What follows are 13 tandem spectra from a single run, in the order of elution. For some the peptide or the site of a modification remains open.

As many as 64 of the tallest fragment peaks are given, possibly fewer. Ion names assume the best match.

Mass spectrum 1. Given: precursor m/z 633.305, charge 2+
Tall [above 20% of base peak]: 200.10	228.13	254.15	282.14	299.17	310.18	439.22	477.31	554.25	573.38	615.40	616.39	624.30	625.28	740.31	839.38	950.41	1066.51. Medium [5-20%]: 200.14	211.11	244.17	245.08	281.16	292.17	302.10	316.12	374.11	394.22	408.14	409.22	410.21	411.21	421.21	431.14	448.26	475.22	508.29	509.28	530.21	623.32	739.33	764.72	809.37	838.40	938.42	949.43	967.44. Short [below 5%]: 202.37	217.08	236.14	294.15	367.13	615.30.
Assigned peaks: 310.18 = y2 +YK; 439.22 = y3 +E; 554.25 = y4 +N(deam); 625.28 = y5 +A; 740.31 = y6 +N(deam); 839.38 = y7 +V; 967.44 = y8 +Q; 1066.51 = y9 +V; 200.10 = b2 +QA; 299.17 = b3 +V; 292.17 = y2-18; 421.21 = y3-18; 949.43 = y8-18; 950.41 = y8-17; 475.22 = y8-18^2; 281.16 = b3-18; 282.14 = b3-17; 409.22 = b4-18; 508.29 = b5-18; 623.32 = b6-18; 938.42 = b9-18; 624.30 = prec-18^2; 200.14 = int VQ-28; 217.08 = int N(deam)E-28; 228.13 = int VQ; 245.08 = int N(deam)E; 302.10 = int N(deam)AN(deam); 316.12 = int AN(deam)E; 408.14 = int N(deam)EY; 431.14 = int N(deam)AN(deam)E
Proposed peptides:
1) QAVQVN(deam)AN(deam)EYK: near certain
Calculated monoisotopic mass: 1264.5935 Da
Bond coverage: 8 of 10
Protein: Apolipophorin isoform X1 (LOC113521068, A0A6J1X726)
Taxon: Galleria mellonella

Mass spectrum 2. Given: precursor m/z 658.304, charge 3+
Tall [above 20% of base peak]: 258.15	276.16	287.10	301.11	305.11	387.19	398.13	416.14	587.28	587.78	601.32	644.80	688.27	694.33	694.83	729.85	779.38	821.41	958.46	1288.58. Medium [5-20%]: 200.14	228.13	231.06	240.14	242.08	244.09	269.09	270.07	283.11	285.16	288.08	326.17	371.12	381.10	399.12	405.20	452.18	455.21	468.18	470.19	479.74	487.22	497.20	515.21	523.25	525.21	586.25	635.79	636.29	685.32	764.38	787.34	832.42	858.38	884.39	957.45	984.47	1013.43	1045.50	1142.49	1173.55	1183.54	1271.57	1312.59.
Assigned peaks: 276.16 = y2 +EK; 405.20 = y3 +E; 601.32 = y5 +PV; 764.38 = y6 +Y; 821.41 = y7 +G; 958.46 = y8 +H; 479.74 = y8^2; 1045.50 = y9 +S; 523.25 = y9^2; 1173.55 = y11 +GA; 587.28 = y11^2; 1288.58 = y12 +N(deam); 644.80 = y12^2; 694.33 = y13^2 +V; 729.85 = y14^2 +A; 779.38 = y15^2 +V; 231.06 = b2 +DN(deam); 288.08 = b3 +G; 416.14 = b4 +Q; 515.21 = b5 +V; 586.25 = b6 +A; 685.32 = b7 +V; 258.15 = y2-18; 387.19 = y3-18; 635.79 = y12-18^2; 636.29 = y12-17^2; 270.07 = b3-18; 398.13 = b4-18; 399.12 = b4-17; 497.20 = b5-18; 200.14 = int QV-28; 228.13 = int QV; 244.09 = int N(deam)GA; 285.16 = int GQV; 301.11 = int N(deam)GQ; 326.17 = int PVE; 455.21 = int PVEE; 587.78 = y11^2 M+1; 694.83 = y13^2 M+1
Proposed peptides:
1) DN(deam)GQVAVN(deam)GASHGYPVEEK: very likely
Calculated monoisotopic mass: 1971.8810 Da
Bond coverage: 14 of 18
Protein: Apolipophorin isoform X1 (LOC113521068, A0A6J1X726)
Taxon: Galleria mellonella

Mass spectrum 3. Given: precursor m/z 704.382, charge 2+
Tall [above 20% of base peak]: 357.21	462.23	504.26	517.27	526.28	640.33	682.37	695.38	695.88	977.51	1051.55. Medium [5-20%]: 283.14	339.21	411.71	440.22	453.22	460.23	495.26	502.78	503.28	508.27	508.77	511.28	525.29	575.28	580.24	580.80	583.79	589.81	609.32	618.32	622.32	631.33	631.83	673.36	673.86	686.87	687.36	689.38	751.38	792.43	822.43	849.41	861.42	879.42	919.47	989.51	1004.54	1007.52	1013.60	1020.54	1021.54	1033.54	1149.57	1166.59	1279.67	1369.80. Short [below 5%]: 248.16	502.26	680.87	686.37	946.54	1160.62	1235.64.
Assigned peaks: none made
Proposed peptides: none found

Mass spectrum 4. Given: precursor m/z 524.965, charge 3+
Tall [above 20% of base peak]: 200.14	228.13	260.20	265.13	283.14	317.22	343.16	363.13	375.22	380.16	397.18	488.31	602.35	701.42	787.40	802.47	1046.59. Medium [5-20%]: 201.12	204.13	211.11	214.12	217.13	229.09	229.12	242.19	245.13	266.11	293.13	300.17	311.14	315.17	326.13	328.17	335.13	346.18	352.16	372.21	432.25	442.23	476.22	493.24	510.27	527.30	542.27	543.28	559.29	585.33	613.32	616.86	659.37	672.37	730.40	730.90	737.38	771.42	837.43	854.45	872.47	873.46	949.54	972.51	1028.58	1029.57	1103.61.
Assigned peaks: 260.20 = y2 +IK; 375.22 = y3 +D; 488.31 = y4 +I; 602.35 = y5 +N; 701.42 = y6 +V; 802.47 = y7 +T; 949.54 = y8 +F; 1046.59 = y9 +P; 730.40 = y12^2 +NNK(cam); 228.13 = b2 +LN; 527.30 = b4 +NK(cam); 771.42 = b6 +PF; 872.47 = b7 +T; 242.19 = y2-18; 585.33 = y5-17; 1028.58 = y9-18; 1029.57 = y9-17; 211.11 = b2-17; 510.27 = b4-17; 854.45 = b7-18; 200.14 = a2; 201.12 = int TV; 214.12 = int VN; 217.13 = int PF-28; 229.09 = int NN; 229.12 = int ID; 245.13 = int PF; 300.17 = int NK(cam); 315.17 = int TVN; 328.17 = int PFT-18; 343.16 = int NID; 346.18 = int PFT; 442.23 = int VNID; 559.29 = int PFTVN; 672.37 = int PFTVNI; 730.90 = y12^2 M+1
Proposed peptides:
1) LNNK(cam)PFTVNIDIK: likely

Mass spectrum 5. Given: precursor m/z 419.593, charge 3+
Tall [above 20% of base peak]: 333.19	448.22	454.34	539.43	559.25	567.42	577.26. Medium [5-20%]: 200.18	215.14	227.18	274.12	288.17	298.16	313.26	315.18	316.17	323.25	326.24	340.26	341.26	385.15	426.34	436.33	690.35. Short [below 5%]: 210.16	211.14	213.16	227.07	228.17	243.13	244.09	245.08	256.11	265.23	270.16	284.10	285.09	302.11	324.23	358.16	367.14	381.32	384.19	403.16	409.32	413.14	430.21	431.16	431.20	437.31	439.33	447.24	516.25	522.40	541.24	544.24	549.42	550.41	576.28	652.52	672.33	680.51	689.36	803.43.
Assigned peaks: 333.19 = y2 +WK; 448.22 = y3 +N(deam); 577.26 = y4 +E; 690.35 = y5 +L; 803.43 = y6 +L; 228.17 = b2 +KV; 341.26 = b3 +L; 454.34 = b4 +L; 567.42 = b5 +L; 680.51 = b6 +L; 315.18 = y2-18; 316.17 = y2-17; 430.21 = y3-18; 559.25 = y4-18; 672.33 = y5-18; 210.16 = b2-18; 211.14 = b2-17; 323.25 = b3-18; 324.23 = b3-17; 436.33 = b4-18; 437.31 = b4-17; 549.42 = b5-18; 200.18 = a2; 313.26 = a3; 426.34 = a4; 539.43 = a5; 652.52 = a6; 213.16 = int VL; 215.14 = int LE-28; 227.07 = int EN(deam)-18; 227.18 = int LL; 243.13 = int LE; 245.08 = int EN(deam); 274.12 = int N(deam)W-28; 302.11 = int N(deam)W; 326.24 = int VLL; 340.26 = int LLL; 358.16 = int LEN(deam); 431.16 = int EN(deam)W; 439.33 = int VLLL; 544.24 = int LEN(deam)W
Proposed peptides:
1) KVLLLLEN(deam)WK: near certain
Calculated monoisotopic mass: 1255.7540 Da
Bond coverage: 7 of 9

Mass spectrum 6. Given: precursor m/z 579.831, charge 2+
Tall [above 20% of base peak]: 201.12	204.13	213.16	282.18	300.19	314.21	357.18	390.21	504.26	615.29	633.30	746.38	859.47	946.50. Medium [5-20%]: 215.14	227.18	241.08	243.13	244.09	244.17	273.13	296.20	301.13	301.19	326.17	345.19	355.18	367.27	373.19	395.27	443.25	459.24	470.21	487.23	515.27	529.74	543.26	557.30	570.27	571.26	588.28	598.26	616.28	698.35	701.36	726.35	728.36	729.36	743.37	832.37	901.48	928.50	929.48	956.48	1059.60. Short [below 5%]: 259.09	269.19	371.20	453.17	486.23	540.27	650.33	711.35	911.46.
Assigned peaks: none made
Proposed peptides: no peptide assigned

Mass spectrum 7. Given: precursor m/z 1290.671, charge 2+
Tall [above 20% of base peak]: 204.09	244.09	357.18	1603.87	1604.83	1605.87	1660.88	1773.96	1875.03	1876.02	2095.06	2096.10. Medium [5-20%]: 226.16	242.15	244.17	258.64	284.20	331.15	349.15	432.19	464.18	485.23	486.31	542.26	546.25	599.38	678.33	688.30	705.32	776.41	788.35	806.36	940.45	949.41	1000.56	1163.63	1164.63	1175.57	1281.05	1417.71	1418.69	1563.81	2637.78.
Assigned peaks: 244.17 = y2 +PK; 486.31 = y4 +NK; 599.38 = y5 +I; 1000.56 = y8 +C(cam)QL; 1163.63 = y9 +Y; 1603.87 = y13; 1660.88 = y14 +G; 1773.96 = y15 +I; 1875.03 = y16 +T; 2095.06 = y18 +GY; 244.09 = b2 +NE; 357.18 = b3 +I; 485.23 = b4 +Q; 542.26 = b5 +G; 705.32 = b6 +Y; 806.36 = b7 +T; 226.16 = y2-18; 688.30 = b6-17; 788.35 = b7-18; 242.15 = int IQ; 349.15 = int QGY; 1164.63 = y9 M+1; 1876.02 = y16 M+1
Proposed peptides:
1) NEIQGYTIGPETIYC(cam)QLINKPK via the M+1 peak: near certain
Calculated monoisotopic mass: 2578.3101 Da
Bond coverage: 13 of 21
Protein: Juvenile hormone-binding protein-like (LOC113509632, A0A6J1W7P3)
Taxon: Galleria mellonella

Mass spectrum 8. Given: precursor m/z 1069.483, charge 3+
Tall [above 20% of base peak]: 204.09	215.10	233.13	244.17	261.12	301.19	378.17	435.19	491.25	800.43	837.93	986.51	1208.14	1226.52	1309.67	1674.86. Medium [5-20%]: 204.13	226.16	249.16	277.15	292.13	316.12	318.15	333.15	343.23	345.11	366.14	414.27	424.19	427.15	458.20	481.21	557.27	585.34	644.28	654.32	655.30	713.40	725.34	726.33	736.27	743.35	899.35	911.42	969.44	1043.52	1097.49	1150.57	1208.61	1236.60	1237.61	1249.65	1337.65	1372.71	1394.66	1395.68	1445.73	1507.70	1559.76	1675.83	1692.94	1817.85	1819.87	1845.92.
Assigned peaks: none made
Proposed peptides: unassigned

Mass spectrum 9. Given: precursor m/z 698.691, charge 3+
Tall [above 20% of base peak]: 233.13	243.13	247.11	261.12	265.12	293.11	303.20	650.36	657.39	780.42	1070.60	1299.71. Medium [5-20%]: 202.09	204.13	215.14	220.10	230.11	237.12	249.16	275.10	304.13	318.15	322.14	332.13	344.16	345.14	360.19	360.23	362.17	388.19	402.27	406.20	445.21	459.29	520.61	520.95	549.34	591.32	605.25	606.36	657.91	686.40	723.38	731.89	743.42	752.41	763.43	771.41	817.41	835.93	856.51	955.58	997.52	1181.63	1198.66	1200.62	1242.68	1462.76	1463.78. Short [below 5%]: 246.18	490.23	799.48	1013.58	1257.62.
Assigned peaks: 246.18 = y2 +VK; 303.20 = y3 +G; 402.27 = y4 +V; 549.34 = y5 +F; 743.42 = y6 +H(cam); 856.51 = y7 +L; 955.58 = y8 +V; 1070.60 = y9 +D; 1198.66 = y10 +Q; 1299.71 = y11 +T; 650.36 = y11^2; 1462.76 = y12 +Y; 731.89 = y12^2; 780.42 = y13^2 +P; 293.11 = b2 +EY; 406.20 = b3 +L; 1181.63 = y10-17; 591.32 = y10-17^2; 723.38 = y12-17^2; 771.41 = y13-18^2; 835.93 = y14-18^2; 275.10 = b2-18; 388.19 = b3-18; 265.12 = a2; 215.14 = int LE-28; 230.11 = int TQ; 233.13 = int PY-28; 243.13 = int LE; 261.12 = int PY; 344.16 = int PYT-18; 345.14 = int TQD; 362.17 = int PYT; 490.23 = int PYTQ; 605.25 = int PYTQD
Proposed peptides:
1) EYLEPYTQDVLH(cam)FVGVK: toss-up
2) EYLEPYTQDVLHFVGVK(cam): long shot

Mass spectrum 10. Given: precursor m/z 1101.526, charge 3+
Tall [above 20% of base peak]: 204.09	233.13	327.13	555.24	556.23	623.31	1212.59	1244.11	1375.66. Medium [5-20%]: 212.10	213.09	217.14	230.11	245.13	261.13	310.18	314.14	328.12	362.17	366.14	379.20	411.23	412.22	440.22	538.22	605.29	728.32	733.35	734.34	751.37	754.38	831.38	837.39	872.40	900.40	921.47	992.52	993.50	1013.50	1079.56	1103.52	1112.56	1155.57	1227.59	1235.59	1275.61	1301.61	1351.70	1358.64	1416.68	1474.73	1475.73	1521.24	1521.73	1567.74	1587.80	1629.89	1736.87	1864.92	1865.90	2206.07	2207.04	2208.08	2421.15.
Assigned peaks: 310.18 = y2 +YK; 411.23 = y3 +T; 623.31 = y5 +PD; 751.37 = y6 +Q; 921.47 = y8 +GI; 992.52 = y9 +A; 1155.57 = y10 +Y; 1212.59 = y11 +G; 1375.66 = y12 +Y; 1474.73 = y13 +V; 1587.80 = y14 +L; 1103.52 = y19^2; 1244.11 = y22^2 +PAL; 1301.61 = y23^2 +D; 1521.24 = y27^2; 261.13 = b2 +M(ox)L; 605.29 = y5-18; 733.35 = y6-18; 734.34 = y6-17; 1358.64 = y12-17; 1235.59 = y22-17^2; 233.13 = a2; 212.10 = int PN; 213.09 = int DP; 314.14 = int PDT; 327.13 = int PND; 440.22 = int LPND; 555.24 = int PNDLD; 1475.73 = y13 M+1; 1521.73 = y27^2 M+1
Proposed peptides:
1) M(ox)LPNDLDPALSFC(cam)SHLVYGYAGIQPDTYK via the M+1 peak: very likely
2) M(ox)LPN(deam)DLDPALSFC(cam)SHLVYGYAGIQPDTYK: long shot
Calculated monoisotopic mass: 3300.5471 Da
Bond coverage: 15 of 28

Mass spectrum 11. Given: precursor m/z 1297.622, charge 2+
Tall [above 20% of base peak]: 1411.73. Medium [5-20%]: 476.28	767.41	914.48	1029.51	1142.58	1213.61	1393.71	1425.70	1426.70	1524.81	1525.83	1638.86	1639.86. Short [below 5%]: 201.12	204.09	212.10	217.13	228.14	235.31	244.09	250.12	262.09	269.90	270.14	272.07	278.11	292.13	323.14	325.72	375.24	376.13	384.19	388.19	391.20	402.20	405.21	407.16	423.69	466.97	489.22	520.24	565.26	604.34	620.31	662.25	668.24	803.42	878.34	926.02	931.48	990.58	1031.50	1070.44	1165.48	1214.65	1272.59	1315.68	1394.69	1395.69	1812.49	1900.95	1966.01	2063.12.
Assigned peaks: 375.24 = y3 +SLR; 476.28 = y4 +T; 604.34 = y5 +Q; 767.41 = y6 +Y; 914.48 = y7 +F; 1029.51 = y8 +D; 1142.58 = y9 +L; 1213.61 = y10 +A; 1411.73 = y12 +PT; 1524.81 = y13 +I; 1638.86 = y14 +N; 402.20 = b4; 565.26 = b5 +Y; 1393.71 = y12-18; 1394.69 = y12-17; 270.14 = b3-18; 384.19 = b4-18; 1165.48 = b10-17; 201.12 = int SI; 228.14 = int IN; 244.09 = int EN; 250.12 = int NY-28; 262.09 = int NM(ox); 278.11 = int NY; 292.13 = int YQ; 391.20 = int INY; 407.16 = int NYE; 520.24 = int INYE; 1395.69 = y12-17 M+1; 1639.86 = y14 M+1
Proposed peptides:
1) SSINYENM(ox)NIPTALDFYQTSLR via the M+1 peak: near certain
Calculated monoisotopic mass: 2592.2166 Da
Bond coverage: 13 of 21
Protein: Arylphorin (LOC113516268, Q24995)
Taxon: Galleria mellonella

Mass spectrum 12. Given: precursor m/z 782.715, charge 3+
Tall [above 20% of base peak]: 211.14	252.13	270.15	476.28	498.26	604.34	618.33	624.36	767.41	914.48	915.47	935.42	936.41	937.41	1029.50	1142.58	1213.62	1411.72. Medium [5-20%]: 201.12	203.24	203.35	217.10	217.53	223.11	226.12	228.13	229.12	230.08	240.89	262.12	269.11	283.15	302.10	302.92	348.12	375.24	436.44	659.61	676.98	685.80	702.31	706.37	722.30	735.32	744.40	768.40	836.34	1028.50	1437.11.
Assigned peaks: 375.24 = y3 +SLR; 476.28 = y4 +T; 604.34 = y5 +Q; 767.41 = y6 +Y; 914.48 = y7 +F; 1029.50 = y8 +D; 1142.58 = y9 +L; 1213.62 = y10 +A; 1411.72 = y12 +PT; 706.37 = y12^2; 722.30 = b6; 836.34 = b7 +N; 935.42 = b8 +V; 348.12 = b3-18; 201.12 = int SL; 228.13 = int NL; 229.12 = int LD; 252.13 = int PTA-18; 270.15 = int PTA; 498.26 = int PTALD
Proposed peptides:
1) N(deam)SYENLNVPTALDFYQTSLR: likely
2) NSYEN(deam)LNVPTALDFYQTSLR: long shot
Protein: Arylphorin-like (LOC113516215, A0ABM3N0F0)
Taxon: Galleria mellonella

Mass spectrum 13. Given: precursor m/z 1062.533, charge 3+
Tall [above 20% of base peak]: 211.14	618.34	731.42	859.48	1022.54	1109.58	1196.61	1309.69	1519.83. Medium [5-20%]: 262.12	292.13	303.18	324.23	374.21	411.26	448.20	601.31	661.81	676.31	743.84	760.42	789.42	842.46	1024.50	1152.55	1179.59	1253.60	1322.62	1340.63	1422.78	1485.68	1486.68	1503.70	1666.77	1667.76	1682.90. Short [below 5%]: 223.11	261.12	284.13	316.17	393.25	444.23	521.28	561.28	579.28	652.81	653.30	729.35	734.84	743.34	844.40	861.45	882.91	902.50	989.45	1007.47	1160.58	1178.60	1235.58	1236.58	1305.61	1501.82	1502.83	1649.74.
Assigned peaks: 303.18 = y2 +QR; 374.21 = y3 +A; 521.28 = y4 +F; 618.34 = y5 +P; 731.42 = y6 +L; 859.48 = y7 +Q; 1022.54 = y8 +Y; 1109.58 = y9 +S; 1196.61 = y10 +S; 1309.69 = y11 +L; 1422.78 = y12 +L; 1519.83 = y13 +P; 760.42 = y13^2; 1682.90 = y14 +Y; 262.12 = b2 +FN; 448.20 = b3 +W; 561.28 = b4 +L; 676.31 = b5 +D; 1024.50 = b7 +K(cam)Y; 1152.55 = b8 +Q; 1253.60 = b9 +T; 1340.63 = b10 +S; 1503.70 = b11 +Y; 1666.77 = b12 +Y; 601.31 = y5-17; 842.46 = y7-17; 1178.60 = y10-18; 1179.59 = y10-17; 1501.82 = y13-18; 844.40 = b6-17; 1007.47 = b7-17; 1235.58 = b9-18; 1236.58 = b9-17; 1322.62 = b10-18; 661.81 = b10-18^2; 1485.68 = b11-18; 743.34 = b11-18^2; 743.84 = b11-17^2; 1649.74 = b12-17; 211.14 = int PL; 261.12 = int YP; 292.13 = int YQ; 316.17 = int PFA; 324.23 = int PLL; 411.26 = int PLLS; 444.23 = int PFAQ; 1486.68 = b11-18 M+1; 1502.83 = y13-18 M+1; 1667.76 = b12 M+1
Proposed peptides:
1) FNWLDK(cam)YQTSYYPLLSSYQLPFAQR: likely

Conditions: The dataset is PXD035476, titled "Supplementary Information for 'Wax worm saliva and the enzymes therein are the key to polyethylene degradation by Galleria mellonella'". This sample is of Galleria mellonella origin. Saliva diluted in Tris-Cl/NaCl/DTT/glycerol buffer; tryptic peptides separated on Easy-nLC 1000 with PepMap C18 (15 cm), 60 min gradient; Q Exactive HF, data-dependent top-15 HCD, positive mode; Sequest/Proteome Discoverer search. The sample: material: saliva; time: larva; medium: beeswax. Digestion protease: trypsin. MS used: Q Exactive HF.